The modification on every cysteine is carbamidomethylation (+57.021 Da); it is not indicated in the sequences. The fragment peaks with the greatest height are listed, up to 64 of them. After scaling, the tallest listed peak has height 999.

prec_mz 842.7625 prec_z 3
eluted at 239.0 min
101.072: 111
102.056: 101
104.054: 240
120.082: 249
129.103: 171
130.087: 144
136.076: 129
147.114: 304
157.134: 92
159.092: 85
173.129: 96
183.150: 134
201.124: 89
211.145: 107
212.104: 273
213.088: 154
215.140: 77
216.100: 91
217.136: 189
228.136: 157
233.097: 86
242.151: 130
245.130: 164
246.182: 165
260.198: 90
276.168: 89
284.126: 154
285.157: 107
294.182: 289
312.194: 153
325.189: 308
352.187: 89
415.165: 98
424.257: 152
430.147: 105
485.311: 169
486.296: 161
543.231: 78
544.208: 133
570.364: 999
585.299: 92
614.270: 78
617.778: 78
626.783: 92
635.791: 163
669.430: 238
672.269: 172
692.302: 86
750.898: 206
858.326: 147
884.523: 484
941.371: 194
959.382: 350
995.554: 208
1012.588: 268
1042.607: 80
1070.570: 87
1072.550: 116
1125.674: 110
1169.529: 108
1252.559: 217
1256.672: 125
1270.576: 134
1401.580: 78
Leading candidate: PDAMEQGETPLTMLQSQVPNIVK - almost certain
Chemical formula: C108H180N28O37S2
Calculated monoisotopic mass: 2525.2506 Da
Explained intensity: 69%
Backbone bonds with an ion: 16 of 22
From protein: Cullin-associated NEDD8-dissociated protein 1 (CAND1, Q86VP6)
Position in protein: 415-437
Observed mass: 2525.266 Da
Order not shown by the fragments: P1-D2, G7-E8, P10-L11, S16-Q17, P19-I21
What each peak is: 101.072 = Q immonium, 102.056 = E immonium, 104.054 = M immonium, 129.103 = y1-H2O, 130.087 = y1-NH3, 147.114 = y1, 183.150 = internal-PL-CO, 211.145 = internal-PL, 212.104 = internal-PN, 213.088 = b2, 215.140 = internal-LT, 216.100 = internal-QS, 228.136 = internal-QV, 233.097 = internal-TM, 242.151 = internal-LQ, 246.182 = y2, 284.126 = b3, 294.182 = internal-TPL-H2O, 312.194 = internal-TPL, 325.189 = internal-QVP, 415.165 = b4, 424.257 = internal-VPNI, 544.208 = b5, 570.364 = y5, 669.430 = y6, 672.269 = b6, 858.326 = b8, 884.523 = y8, 941.371 = b9-H2O, 959.382 = b9, 995.554 = y9-NH3, 1012.588 = y9, 1125.674 = y10, 1169.529 = b11, 1252.559 = b12-H2O, 1270.576 = b12

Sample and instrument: This sample is of Homo sapiens origin. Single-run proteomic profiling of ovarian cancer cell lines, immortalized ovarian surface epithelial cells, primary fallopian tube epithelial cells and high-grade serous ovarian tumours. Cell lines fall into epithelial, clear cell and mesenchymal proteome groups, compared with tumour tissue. The sample: material: cell line; strain: A2780. These are HCD spectra.